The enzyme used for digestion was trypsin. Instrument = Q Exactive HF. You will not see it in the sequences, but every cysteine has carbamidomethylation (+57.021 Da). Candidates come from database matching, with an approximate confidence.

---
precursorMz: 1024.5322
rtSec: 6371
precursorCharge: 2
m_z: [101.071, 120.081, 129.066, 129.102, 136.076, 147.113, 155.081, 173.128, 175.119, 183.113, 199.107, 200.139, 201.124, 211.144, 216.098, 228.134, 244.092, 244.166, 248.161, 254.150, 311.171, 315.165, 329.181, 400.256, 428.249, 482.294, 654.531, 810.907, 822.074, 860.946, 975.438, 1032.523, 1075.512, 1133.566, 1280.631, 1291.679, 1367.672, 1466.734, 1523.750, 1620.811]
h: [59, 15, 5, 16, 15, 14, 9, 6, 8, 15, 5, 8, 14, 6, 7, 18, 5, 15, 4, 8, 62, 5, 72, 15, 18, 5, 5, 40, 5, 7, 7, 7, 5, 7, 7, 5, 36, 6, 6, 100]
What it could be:
- LSQVPGVSFTEQEVADLTK	0.99
Calculated monoisotopic mass: 2047.0474 Da | Explained intensity: 85% | Backbone bonds with an ion: 11 of 18 | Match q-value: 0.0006 | Measured neutral mass: 2047.050 Da | Specificity: one end was not made by the enzyme | Order not fixed by the main ion series: L1-S2, E11-L17
Peak identities: 101.071 -> immonium Q, 120.081 -> immonium F, 129.102 -> y1-H2O+, 147.113 -> y1+, 155.081 -> internal PG, 173.128 -> a2+, 183.113 -> b2-H2O+, 200.139 -> internal QV-CO, 201.124 -> b2+, 216.098 -> internal SQ, 228.134 -> internal QV, 248.161 -> y2+, 254.150 -> internal VPG, 311.171 -> b3-H2O+, 315.165 -> internal SQV, 329.181 -> b3+, 400.256 -> a4+, 428.249 -> b4+, 810.907 -> y15++, 1032.523 -> y9+, 1133.566 -> y10+, 1280.631 -> y11+, 1367.672 -> y12+, 1466.734 -> y13+, 1523.750 -> y14+, 1620.811 -> y15+